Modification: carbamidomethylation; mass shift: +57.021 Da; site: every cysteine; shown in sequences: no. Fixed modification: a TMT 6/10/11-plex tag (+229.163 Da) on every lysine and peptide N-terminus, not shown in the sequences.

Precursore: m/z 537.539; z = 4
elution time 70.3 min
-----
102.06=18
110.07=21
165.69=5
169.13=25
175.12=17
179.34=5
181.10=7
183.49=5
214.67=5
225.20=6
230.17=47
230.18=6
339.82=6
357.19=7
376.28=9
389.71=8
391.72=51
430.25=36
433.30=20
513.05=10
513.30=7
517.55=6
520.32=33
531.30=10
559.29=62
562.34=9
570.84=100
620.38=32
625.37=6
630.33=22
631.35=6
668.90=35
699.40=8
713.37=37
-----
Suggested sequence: AEEAT[+79.9663]PVTALRHEGK
Est. probability: 0.99
Other contenders: none close
Elemental formula: C84[13C]8H154N23[15N]2O31P
Matched intensity: 75%
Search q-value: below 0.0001
Observed mass: 2146.127 Da
Fragment matches: 570.84 is y8++; 559.29 is b3+; 230.17 is whole tag; 713.37 is b5-H3PO4+; 430.25 is b2+; 668.90 is y10++; 520.32 is y7++; 620.38 is y9++; 630.33 is b4+; 110.07 is imm. H; 433.30 is y2+; 102.06 is imm. E; 513.05 is p-H3PO4++++; 531.30 is a3+; 376.28 is y1+; 562.34 is y3+; 699.40 is y4+; 513.30 is p-H3PO4++++ M+1

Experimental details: The sample analysed here came from Mus musculus. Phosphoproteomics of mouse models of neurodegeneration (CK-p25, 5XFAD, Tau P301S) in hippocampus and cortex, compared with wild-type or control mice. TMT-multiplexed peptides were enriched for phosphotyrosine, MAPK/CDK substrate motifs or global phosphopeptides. Sample conditions: method: TMT labelled, phosphopeptide enrichment, LC-MS/MS. enzyme=trypsin. Fragmentation technique: HCD.